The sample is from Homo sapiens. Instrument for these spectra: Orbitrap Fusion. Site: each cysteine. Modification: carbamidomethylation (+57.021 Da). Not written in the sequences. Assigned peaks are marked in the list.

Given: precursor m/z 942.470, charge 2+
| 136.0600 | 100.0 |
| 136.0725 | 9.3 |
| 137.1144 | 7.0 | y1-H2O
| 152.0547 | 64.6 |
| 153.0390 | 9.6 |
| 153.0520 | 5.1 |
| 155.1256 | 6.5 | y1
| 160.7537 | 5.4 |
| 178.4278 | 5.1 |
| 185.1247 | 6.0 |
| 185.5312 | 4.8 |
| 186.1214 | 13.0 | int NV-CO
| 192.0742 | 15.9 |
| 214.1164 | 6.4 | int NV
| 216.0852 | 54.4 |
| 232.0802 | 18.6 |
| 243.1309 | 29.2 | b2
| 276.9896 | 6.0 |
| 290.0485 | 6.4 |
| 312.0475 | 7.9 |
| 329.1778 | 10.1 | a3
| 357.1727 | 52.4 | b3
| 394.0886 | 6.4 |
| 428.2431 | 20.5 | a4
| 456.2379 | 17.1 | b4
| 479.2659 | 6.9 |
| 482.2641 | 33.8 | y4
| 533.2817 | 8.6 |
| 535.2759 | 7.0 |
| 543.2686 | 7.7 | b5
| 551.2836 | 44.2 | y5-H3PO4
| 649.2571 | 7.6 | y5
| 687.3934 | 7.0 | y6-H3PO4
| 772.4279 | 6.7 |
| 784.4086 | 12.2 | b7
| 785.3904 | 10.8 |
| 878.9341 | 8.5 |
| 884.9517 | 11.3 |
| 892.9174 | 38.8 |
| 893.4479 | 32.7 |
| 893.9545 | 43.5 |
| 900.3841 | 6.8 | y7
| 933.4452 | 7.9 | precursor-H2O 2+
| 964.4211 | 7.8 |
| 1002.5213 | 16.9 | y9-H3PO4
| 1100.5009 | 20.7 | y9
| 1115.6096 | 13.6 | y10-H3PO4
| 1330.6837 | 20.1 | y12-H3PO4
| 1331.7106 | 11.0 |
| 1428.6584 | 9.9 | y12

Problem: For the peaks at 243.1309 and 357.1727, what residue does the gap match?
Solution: Difference 114.0418, in line with asparagine (N) (residue mass 114.0429).

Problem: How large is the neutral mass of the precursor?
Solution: Computed: 1882.925 Da. Method: (m/z − 1.00728) × 2.

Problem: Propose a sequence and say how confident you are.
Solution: LENVSQLSLDK[Label:13C(6)15N(2)]S[Phospho]PTEK[Label:13C(6)15N(2)] - firm

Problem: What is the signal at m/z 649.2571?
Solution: At m/z 649.2571 the ion is y5, which denotes the last 5 residues (SPTEK), charge 1+.